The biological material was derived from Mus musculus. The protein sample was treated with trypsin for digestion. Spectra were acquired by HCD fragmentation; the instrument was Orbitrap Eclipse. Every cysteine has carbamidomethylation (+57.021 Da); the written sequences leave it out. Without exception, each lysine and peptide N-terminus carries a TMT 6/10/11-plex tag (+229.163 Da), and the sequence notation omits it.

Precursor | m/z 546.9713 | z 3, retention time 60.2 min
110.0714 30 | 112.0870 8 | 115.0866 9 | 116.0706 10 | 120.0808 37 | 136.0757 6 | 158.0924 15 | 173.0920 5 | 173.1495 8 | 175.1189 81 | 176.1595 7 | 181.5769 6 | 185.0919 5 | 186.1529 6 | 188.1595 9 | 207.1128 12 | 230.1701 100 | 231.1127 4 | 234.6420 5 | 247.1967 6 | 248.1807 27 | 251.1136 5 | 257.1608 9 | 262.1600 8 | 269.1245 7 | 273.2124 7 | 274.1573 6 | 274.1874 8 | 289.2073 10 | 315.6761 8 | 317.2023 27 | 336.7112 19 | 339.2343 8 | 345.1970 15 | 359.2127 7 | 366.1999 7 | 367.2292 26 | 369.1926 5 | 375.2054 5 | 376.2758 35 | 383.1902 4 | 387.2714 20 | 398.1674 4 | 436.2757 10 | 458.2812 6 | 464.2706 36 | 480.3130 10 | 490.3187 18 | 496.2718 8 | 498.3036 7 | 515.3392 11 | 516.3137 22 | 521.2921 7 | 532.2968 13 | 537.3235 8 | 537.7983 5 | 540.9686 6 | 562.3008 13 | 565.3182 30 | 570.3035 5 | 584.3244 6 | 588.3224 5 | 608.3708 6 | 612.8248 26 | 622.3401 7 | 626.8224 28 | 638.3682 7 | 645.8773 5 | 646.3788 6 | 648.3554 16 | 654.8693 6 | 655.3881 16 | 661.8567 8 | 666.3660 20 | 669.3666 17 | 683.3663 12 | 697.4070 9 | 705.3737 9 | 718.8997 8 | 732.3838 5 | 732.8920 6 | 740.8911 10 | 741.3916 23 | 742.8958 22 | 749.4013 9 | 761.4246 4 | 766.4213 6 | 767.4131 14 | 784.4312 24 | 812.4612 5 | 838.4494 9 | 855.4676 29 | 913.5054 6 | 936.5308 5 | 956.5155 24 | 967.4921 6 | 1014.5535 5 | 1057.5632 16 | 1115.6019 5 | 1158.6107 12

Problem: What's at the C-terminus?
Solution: Arginine (R)

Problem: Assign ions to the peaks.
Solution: 175.1189 y(1) +R; 274.1874 y(2) +V; 387.2714 y(3) +I; 516.3137 y(4) +E; 336.7112 y(5) 2+ +R; 537.7983 y(9) 2+; 588.3224 y(10) 2+ +T; 661.8567 y(11) 2+ +F; 317.2023 b(1) +S; 464.2706 b(2) +F; 565.3182 b(3) +T; 666.3660 b(4) +T; 767.4131 b(5) +T; 838.4494 b(6) +A; 967.4921 b(7) +E; 562.3008 b(8) 2+ +R; 626.8224 b(9) 2+ +E; 683.3663 b(10) 2+ +I; 732.8920 b(11) 2+ +V; 158.0924 y(1)-NH3; 257.1608 y(2)-NH3; 498.3036 y(4)-H2O; 655.3881 y(5)-NH3; 784.4312 y(6)-NH3; 855.4676 y(7)-NH3; 956.5155 y(8)-NH3; 1057.5632 y(9)-NH3; 1158.6107 y(10)-NH3; 648.3554 b(4)-H2O; 749.4013 b(5)-H2O; 289.2073 a(1); 436.2757 a(2); 537.3235 a(3); 638.3682 a(4); 540.9686 precursor-H2O 3+; 173.0920 int. TA; 112.0870 Imm-R-NH3; 120.0808 Imm-F; 230.1701 tag ion

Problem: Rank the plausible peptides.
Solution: SFTTTAEREIVR 99%

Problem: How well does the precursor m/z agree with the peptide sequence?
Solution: Theory gives m/z 546.9719; the error is then -1.2 ppm.

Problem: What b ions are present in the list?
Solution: b1, b2, b3, b4, b5, b6, b7, b8, b9, b10 and b11.

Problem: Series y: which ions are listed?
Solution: y1, y2, y3, y4, y5, y9, y10 and y11.

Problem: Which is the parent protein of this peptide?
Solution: Actin, cytoplasmic 2 (Actg1, P63260), residues 199 to 210; it is shared, with other genes numbering 1.